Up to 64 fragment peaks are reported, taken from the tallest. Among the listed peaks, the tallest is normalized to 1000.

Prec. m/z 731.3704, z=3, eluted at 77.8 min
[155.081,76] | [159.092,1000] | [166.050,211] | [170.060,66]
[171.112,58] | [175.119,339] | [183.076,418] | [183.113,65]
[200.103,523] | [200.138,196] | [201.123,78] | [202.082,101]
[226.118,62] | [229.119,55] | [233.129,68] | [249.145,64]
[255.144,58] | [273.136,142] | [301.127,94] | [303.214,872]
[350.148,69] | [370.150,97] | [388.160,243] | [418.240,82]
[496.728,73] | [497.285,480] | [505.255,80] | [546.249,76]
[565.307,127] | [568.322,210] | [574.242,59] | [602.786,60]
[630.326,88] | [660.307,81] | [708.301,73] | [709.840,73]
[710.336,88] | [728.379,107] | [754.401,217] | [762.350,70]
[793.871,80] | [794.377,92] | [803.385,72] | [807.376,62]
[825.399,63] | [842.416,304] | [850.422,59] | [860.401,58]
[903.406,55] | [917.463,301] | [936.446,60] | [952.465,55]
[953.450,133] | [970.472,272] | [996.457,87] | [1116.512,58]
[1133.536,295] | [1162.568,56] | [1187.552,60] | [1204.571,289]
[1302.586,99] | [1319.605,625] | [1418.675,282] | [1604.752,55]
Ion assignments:
175.12 y1 +R
497.29 y5
249.15 y5(2+)
568.32 y6 +A
754.40 y7 +W
917.46 y8 +Y
171.11 b2 +VA
1162.57 b11
255.14 y2-NH3
860.40 b8-H2O
226.12 int. APG
708.30 int. PYSSC[+57.0215]I
159.09 imm(W)
Best match: VAPYSSC[+57.0215]IINGIYWAPGAPR 0.90
PTMs: carbamidomethylation on C7; Elemental formula: C101H150N26O27S; Monoisotopic mass: 2191.0884 Da; Bonds covered: 7 of 19; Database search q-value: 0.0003; Neutral mass: 2191.089 Da; Order not shown by the fragments: V1-A2, P3-G11, P16-P19

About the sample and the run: Organism: Dreissena polymorpha. Proteolysis was carried out with trypsin. Note that the instrument was Q Exactive.